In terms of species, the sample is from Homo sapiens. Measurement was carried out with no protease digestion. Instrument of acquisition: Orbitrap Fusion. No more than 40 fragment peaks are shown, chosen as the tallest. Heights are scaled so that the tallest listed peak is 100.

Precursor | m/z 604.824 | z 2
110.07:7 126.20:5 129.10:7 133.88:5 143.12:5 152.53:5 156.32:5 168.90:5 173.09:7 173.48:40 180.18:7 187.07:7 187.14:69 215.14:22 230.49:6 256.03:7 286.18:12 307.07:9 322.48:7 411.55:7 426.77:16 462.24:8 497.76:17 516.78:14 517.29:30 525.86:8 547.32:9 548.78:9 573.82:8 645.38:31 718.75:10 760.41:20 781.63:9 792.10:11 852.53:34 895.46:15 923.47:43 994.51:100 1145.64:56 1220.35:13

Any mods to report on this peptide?
Negative.

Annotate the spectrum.
994.51 = y8+ | 187.14 = a2+ | 923.47 = y7+ | 645.38 = y5+ | 517.29 = y4+ | 215.14 = b2+ | 760.41 = y6+ | 497.76 = y8++ | 286.18 = b3+ | 462.24 = y7++

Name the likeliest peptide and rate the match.
TLAYDKGWRV, probability 99%

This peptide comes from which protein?
Pre-mRNA-processing-splicing factor 8 (PRPF8, Q6P2Q9), residues 1429 to 1438.

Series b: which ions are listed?
b2 and b3.

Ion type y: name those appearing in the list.
y4, y5, y6, y7 and y8.

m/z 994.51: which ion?
It is y8+ at m/z 994.51: the last 8 residues (AYDKGWRV), charge 1+.